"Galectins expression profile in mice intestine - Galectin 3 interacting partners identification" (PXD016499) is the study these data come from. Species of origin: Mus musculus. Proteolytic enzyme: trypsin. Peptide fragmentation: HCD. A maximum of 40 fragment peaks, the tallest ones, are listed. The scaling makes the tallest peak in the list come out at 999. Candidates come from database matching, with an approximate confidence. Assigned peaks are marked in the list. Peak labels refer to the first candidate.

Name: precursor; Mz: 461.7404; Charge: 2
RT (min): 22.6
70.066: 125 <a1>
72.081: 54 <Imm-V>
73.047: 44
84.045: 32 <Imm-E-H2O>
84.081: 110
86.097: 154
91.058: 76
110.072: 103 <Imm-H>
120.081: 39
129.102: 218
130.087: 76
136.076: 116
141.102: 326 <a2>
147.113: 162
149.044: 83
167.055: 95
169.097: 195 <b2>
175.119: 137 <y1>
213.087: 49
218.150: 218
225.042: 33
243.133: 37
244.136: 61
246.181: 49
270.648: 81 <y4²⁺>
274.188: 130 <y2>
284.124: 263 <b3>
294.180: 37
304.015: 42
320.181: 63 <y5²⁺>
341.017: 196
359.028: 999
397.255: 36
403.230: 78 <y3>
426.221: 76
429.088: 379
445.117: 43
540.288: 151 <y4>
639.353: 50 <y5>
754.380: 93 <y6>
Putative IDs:
1. (+26.02)-AADVHEVR: more likely than not, 70%
Precursor neutral mass: 921.466 Da